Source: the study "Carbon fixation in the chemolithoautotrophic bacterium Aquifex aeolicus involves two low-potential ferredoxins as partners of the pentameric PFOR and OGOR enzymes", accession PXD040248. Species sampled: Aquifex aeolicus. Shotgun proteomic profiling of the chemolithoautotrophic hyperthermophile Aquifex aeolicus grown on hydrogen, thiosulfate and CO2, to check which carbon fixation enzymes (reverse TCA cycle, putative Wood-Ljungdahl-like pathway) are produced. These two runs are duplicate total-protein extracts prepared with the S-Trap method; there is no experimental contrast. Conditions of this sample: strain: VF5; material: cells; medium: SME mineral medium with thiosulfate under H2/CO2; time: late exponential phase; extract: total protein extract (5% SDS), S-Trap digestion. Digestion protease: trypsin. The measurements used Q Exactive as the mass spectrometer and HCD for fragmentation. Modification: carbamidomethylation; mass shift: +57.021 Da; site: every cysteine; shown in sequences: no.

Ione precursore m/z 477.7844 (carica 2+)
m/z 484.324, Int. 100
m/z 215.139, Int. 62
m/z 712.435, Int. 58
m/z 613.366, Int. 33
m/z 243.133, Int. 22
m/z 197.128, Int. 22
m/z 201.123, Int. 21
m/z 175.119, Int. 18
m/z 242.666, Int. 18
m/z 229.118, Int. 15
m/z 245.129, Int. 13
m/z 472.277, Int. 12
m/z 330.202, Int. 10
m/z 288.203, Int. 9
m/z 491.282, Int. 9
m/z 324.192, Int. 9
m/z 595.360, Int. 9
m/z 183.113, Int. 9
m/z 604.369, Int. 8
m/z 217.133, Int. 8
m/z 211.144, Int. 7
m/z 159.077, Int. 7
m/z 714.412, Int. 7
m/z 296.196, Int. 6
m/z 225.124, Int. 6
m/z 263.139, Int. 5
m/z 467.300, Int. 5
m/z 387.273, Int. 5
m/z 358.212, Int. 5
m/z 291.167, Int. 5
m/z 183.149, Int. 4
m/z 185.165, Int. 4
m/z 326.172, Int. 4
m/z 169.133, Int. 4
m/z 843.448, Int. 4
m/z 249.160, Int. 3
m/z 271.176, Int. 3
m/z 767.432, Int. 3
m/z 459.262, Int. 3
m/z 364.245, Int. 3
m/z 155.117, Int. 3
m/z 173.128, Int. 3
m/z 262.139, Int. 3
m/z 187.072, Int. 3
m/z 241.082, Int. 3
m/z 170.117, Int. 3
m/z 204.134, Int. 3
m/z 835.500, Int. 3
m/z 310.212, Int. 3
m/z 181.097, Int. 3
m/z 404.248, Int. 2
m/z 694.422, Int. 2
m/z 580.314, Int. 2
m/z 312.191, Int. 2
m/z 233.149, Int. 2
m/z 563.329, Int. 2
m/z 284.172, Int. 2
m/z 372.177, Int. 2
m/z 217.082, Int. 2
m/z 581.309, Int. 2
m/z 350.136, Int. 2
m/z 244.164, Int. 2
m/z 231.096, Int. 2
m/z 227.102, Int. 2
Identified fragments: y(1) = 175.119, y(2) = 288.203, y(3) = 387.273, y(4) = 484.324, y(4)++ = 242.666, y(5) = 613.366, y(6) = 712.435, b(2) = 243.133, y(2)-NH3 = 271.176, y(4)-NH3 = 467.300, y(5)-H2O = 595.360, y(6)-H2O = 694.422, b(2)-H2O = 225.124, b(3)-H2O = 324.192, a(2) = 215.139, internal PV-CO = 169.133, internal PV = 197.128, internal VE-CO = 201.123, internal EP = 227.102, internal VE = 229.118, internal PVI = 310.212, internal VEP = 326.172
Match: EIVEPVIR (99%)
Mods: none; Backbone bonds with an ion: 6 of 7; From protein: Ribosome maturation factor RimP (rimP, O66619); Position in protein: 14-21; Observed mass: 953.554 Da